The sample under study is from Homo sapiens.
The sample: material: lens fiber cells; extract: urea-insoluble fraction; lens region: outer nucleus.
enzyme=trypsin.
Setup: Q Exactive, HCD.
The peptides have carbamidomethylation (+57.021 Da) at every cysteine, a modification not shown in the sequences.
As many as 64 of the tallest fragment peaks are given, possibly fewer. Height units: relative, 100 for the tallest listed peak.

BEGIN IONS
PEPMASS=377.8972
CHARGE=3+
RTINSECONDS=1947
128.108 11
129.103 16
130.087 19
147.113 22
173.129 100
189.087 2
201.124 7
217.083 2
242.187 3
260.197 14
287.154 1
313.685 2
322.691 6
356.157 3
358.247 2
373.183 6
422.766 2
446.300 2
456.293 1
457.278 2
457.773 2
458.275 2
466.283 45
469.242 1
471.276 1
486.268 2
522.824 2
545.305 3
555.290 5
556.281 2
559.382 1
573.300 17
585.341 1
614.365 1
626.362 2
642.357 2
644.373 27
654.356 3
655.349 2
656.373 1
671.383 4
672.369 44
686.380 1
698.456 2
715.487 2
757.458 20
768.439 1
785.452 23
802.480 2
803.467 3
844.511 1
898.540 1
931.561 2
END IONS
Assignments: y_1 +K (147.113); y_2 +L (260.197); y_4 +SV (446.300); y_5 +L (559.382); y_6 +R (715.487); y_6²⁺ (358.247); y_7²⁺ +E (422.766); y_8 +S (931.561); y_8²⁺ (466.283); y_9²⁺ +I (522.824); b_2 +SI (201.124); b_5 +SER (573.300); b_5²⁺ (287.154); b_6 +L (686.380); y_1-H2O (129.103); y_1-NH3 (130.087); y_2-H2O (242.187); y_6-NH3 (698.456); y_8-H2O²⁺ (457.278); y_8-NH3²⁺ (457.773); b_5-H2O (555.290); b_5-NH3 (556.281); a_2 (173.129); a_5 (545.305); int. SE-CO (189.087); int. SE (217.083); int. SER (373.183); int. RLSV (456.293); int. ISER (486.268); y_8-NH3²⁺+i (458.275)
Possible sequences: {"SISERLSVLK": 0.99}
Modified residues: none | Elemental formula: C49H90N14O16 | Calculated mass: 1130.6659 Da | Mass error: +3.4 ppm | Explained intensity: 64% | Backbone bonds with an ion: 8 of 9 | Protein match: Lens fiber major intrinsic protein (MIP, P30301) | Location: 229-238 | Taxon: Homo sapiens | Measured neutral mass: 1130.670 Da